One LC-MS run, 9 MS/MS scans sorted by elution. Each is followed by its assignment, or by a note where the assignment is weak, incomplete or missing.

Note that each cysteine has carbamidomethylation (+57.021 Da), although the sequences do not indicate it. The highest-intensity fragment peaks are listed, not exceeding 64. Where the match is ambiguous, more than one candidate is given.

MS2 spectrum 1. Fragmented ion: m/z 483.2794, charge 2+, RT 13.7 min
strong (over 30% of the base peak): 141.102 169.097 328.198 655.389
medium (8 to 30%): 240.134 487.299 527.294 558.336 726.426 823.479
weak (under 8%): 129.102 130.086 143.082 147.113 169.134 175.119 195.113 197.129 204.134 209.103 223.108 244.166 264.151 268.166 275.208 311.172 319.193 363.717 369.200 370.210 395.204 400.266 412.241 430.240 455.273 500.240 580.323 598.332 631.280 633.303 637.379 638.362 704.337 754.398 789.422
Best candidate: (+43.01)-VPAPASRPK
Estimated confidence: 99%
Mass error: -1.2 ppm; Measured neutral mass: 964.544 Da
Labelled peaks: y1 (147.113), y2 (244.166), y3 (400.266), y4 (487.299), y5 (558.336), y6 (655.389), y6++ (328.198), y7 (726.426), y7++ (363.717), y8 (823.479), y8++ (412.241), b1 (143.082), b2 (240.134), b3 (311.172), y1-H2O (129.102), y1-NH3 (130.086), y6-H2O (637.379), y6-NH3 (638.362), y6-H2O++ (319.193), int PA-CO (141.102), int PA (169.097), int PAPASR (580.323)

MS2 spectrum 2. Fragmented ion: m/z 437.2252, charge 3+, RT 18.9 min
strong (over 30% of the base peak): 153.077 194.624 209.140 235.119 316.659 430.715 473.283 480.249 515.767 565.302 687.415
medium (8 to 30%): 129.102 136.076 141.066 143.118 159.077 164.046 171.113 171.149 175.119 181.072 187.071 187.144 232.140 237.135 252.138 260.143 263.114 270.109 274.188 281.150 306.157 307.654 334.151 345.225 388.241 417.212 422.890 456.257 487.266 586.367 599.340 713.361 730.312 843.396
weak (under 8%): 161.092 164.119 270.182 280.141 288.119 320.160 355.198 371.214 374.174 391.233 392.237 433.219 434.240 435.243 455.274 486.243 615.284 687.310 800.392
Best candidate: (+43.01)-HVAVLDEDRGR
Estimated confidence: 99%
Mass error: +0.2 ppm; Measured neutral mass: 1308.654 Da
Labelled peaks: y1 (175.119), y2 (232.140), y3 (388.241), y3++ (194.624), y4++ (252.138), y5++ (316.659), y6++ (374.174), y7++ (430.715), y8++ (480.249), y9++ (515.767), y10++ (565.302), b1 (181.072), b2 (280.141), y3-NH3 (371.214), y4-NH3 (486.243), y5-NH3 (615.284), y5-H2O++ (307.654), y6-NH3 (730.312), y7-NH3 (843.396), a1 (153.077), int VA-CO (143.118), int VA (171.113), int VAV (270.182)

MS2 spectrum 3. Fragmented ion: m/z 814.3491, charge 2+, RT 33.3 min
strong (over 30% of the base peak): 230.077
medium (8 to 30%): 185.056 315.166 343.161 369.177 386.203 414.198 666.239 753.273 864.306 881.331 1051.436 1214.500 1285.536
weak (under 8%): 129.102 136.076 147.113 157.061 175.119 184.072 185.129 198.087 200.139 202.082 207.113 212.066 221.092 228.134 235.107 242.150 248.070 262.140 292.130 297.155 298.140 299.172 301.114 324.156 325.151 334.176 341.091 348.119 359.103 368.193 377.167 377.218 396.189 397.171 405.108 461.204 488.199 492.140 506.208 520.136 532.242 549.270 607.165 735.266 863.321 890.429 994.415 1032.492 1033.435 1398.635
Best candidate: NN(+0.98)IAYGLQSCEDDK
Estimated confidence: 55%
Alternatives: N(+0.98)NIAYGLQSCEDDK - 40%
Positional isomers that this scan does not fully resolve.
Measured neutral mass: 1626.684 Da
Labelled peaks, assuming the first: y1 (147.113), y2 (262.140), y3 (377.167), y4 (506.208), y5 (666.239), y6 (753.273), y7 (881.331), y8 (994.415), y9 (1051.436), y10 (1214.500), y11 (1285.536), b2 (230.077), b3 (343.161), b4 (414.198), y1-H2O (129.102), y4-H2O (488.199), y6-H2O (735.266), y7-H2O (863.321), y7-NH3 (864.306), y9-H2O (1033.435), b2-H2O (212.066), b3-H2O (325.151), b4-H2O (396.189), b4-NH3 (397.171), a2 (202.082), a3 (315.166), a4 (386.203), int IA (185.129), int AY-CO (207.113), int YG (221.092), int AY (235.107), int LQ (242.150), int SC (248.070), int AYG (292.130), int GLQ (299.172), int YGL (334.176), int CED (405.108), int SCED (492.140), int CEDD (520.136), imm(Y) (136.076)

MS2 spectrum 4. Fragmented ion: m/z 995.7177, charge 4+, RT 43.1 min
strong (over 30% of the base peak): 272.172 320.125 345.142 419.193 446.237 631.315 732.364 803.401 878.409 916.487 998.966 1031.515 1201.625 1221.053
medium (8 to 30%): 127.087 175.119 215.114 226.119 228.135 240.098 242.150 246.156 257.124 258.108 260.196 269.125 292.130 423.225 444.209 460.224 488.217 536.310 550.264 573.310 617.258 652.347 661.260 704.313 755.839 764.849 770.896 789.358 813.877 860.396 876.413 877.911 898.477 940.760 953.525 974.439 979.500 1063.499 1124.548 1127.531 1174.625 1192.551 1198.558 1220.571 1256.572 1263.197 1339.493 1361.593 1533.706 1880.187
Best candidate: (-17.03)-QEGPEHKPGPSEPSSVQLEEQEGPNQGLDLATGQAEAR
Estimated confidence: 90%
Mass error: -1.3 ppm; Measured neutral mass: 3978.842 Da
Labelled peaks: y1 (175.119), y2 (246.156), y4 (446.237), y6 (631.315), y7 (732.364), y8 (803.401), y9 (916.487), y10 (1031.515), y12 (1201.625), y15++ (770.896), b6 (661.260), b7 (789.358), b11 (1127.531), b12 (1256.572), b16++ (813.877), b17++ (877.911), b19++ (998.966), b20++ (1063.499), b23++ (1220.571), y9-H2O (898.477), b15-NH3++ (755.839), int VQ (228.135), int EQ-H2O (240.098), int QL (242.150), int GQA (257.124), int EQ (258.108), int GPN (269.125), b17++ isotope (878.409)

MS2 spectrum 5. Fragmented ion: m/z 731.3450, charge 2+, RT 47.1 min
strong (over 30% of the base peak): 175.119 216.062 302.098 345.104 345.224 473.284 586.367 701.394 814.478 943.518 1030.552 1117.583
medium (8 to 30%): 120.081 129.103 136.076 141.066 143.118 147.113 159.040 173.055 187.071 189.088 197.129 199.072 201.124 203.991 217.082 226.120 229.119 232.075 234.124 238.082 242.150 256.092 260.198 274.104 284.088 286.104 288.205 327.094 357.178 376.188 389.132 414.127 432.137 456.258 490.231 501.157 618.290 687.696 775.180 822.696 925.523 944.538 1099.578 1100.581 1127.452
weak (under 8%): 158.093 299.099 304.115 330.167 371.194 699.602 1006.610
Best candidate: (+43.01)-N(+0.98)GESSELDLQGIR
Estimated confidence: 99%
Mass error: +0.8 ppm; Measured neutral mass: 1460.675 Da
Labelled peaks: y1 (175.119), y2 (288.205), y3 (345.224), y4 (473.284), y5 (586.367), y6 (701.394), y7 (814.478), y8 (943.518), y9 (1030.552), y10 (1117.583), b1 (159.040), b2 (216.062), b3 (345.104), b4 (432.137), y1-NH3 (158.093), y4-NH3 (456.258), y10-H2O (1099.578), b3-H2O (327.094), b4-H2O (414.127), b5-H2O (501.157), int GE (187.071), int ES-CO (189.088), int ES-H2O (199.072), int LD-CO (201.124), int ES (217.082), int LD (229.119), int LQ (242.150), int GES-H2O (256.092), int GES (274.104), int ESS-H2O (286.104), int ESS (304.115), int SEL (330.167), int DLQ (357.178), y10-H2O isotope (1100.581)

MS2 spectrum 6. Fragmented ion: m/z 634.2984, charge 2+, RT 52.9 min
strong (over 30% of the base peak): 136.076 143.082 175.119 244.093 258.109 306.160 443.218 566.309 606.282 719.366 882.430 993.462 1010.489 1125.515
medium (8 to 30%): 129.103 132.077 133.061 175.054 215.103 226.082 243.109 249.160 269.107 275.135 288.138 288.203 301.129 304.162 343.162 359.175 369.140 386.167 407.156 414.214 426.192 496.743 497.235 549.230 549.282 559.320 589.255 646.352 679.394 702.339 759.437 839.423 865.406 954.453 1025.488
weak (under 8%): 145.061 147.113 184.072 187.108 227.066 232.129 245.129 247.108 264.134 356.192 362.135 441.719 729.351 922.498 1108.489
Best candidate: (+43.01)-VDQYLYHMR
Estimated confidence: 99%
Mass error: +0.6 ppm; Measured neutral mass: 1266.582 Da
Labelled peaks: y1 (175.119), y2 (306.160), y3 (443.218), y4 (606.282), y5 (719.366), y6 (882.430), y6++ (441.719), y7 (1010.489), y8 (1125.515), b1 (143.082), b2 (258.109), b3 (386.167), b4 (549.230), y3-NH3 (426.192), y4-NH3 (589.255), y5-NH3 (702.339), y6-NH3 (865.406), y7-NH3 (993.462), y7-NH3++ (497.235), y8-NH3 (1108.489), b3-NH3 (369.140), int DQ (244.093), int HM (269.107), int YH (301.129), int DQY (407.156), int LYH (414.214), imm(Y) (136.076)

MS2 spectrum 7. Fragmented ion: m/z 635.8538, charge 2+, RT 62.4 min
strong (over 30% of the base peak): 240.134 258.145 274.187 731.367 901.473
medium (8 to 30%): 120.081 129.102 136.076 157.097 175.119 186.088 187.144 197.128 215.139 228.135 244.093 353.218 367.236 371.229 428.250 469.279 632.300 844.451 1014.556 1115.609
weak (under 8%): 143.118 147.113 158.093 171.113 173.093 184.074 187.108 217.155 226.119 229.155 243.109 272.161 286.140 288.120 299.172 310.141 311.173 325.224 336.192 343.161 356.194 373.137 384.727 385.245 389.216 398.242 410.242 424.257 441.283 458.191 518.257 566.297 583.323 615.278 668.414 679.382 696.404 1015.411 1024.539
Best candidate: (+42.01)-LTLGLVNEDVR
Estimated confidence: 99%
Mass error: +0.1 ppm; Measured neutral mass: 1269.693 Da
Labelled peaks: y1 (175.119), y2 (274.187), y3 (389.216), y4 (518.257), y5 (632.300), y6 (731.367), y7 (844.451), y8 (901.473), y9 (1014.556), y10 (1115.609), y1-NH3 (158.093), y5-NH3 (615.278), a2 (229.155), int LG-CO (143.118), int LG (171.113), int TL-CO (187.144), int TL-H2O (197.128), int TL (215.139), int NE (244.093), int TLG (272.161), int VNE (343.161), int TLGL (385.245), int VNED (458.191)

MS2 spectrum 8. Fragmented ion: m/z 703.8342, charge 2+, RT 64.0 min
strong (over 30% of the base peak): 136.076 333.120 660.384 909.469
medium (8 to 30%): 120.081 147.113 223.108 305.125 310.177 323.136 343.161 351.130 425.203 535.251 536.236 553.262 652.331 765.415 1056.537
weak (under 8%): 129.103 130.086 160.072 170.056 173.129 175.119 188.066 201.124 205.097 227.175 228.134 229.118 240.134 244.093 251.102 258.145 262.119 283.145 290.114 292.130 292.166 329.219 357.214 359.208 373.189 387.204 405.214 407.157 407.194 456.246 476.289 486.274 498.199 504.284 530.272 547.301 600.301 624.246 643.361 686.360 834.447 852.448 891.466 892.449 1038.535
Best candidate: (+43.01)-GSYFGSLVQDYK
Estimated confidence: 99%
Mass error: +1.7 ppm; Measured neutral mass: 1405.654 Da
Labelled peaks: y1 (147.113), y2 (310.177), y3 (425.203), y4 (553.262), y5 (652.331), y6 (765.415), y7 (852.448), y8 (909.469), y9 (1056.537), b2 (188.066), b3 (351.130), b4 (498.199), y1-H2O (129.103), y1-NH3 (130.086), y2-H2O (292.166), y3-H2O (407.194), y4-H2O (535.251), y4-NH3 (536.236), y8-H2O (891.466), y8-NH3 (892.449), y9-H2O (1038.535), b2-H2O (170.056), b3-H2O (333.120), b6-H2O (624.246), a2 (160.072), a3 (323.136), int SL-CO (173.129), int SL (201.124), int FG (205.097), int SY-CO (223.108), int VQ (228.134), int GSL-H2O (240.134), int QD (244.093), int SY (251.102), int GSL (258.145), int FGS (292.130), int VQD (343.161), int GSLV (357.214), int FGSL (405.214), int QDY (407.157), int LVQD (456.246), imm(F) (120.081), imm(Y) (136.076)

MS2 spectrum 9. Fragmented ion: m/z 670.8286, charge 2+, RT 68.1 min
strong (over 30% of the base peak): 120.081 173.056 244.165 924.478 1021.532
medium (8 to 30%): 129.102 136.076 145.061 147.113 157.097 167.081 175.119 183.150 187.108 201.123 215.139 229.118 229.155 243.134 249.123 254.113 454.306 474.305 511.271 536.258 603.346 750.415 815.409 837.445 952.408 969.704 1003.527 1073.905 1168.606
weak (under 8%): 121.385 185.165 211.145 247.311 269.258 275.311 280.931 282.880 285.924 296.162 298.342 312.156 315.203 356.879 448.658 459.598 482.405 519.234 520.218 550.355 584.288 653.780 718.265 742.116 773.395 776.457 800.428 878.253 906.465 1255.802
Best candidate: (+43.01)-EFPSSFESLVR
Estimated confidence: 99%
Mass error: +1.4 ppm; Measured neutral mass: 1339.643 Da
Labelled peaks: y1 (175.119), y4 (474.305), y5 (603.346), y6 (750.415), y7 (837.445), y8 (924.478), y9 (1021.532), y9++ (511.271), y10 (1168.606), b1 (173.056), y8-H2O (906.465), y9-H2O (1003.527), a1 (145.061), int SL (201.123), imm(F) (120.081)

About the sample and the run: The sample analysed here came from Homo sapiens. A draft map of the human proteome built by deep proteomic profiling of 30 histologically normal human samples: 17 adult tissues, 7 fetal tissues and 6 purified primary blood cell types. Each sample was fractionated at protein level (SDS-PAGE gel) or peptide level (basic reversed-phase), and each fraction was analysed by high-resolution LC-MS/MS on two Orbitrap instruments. The sample: clinical group: histologically normal; time: adult; material: monocytes; extract: basic reversed-phase peptide fractionation; method: basic reversed-phase fractionation, LTQ Orbitrap Elite; fraction: 27. Enzyme: trypsin. How were the ions fragmented? By HCD.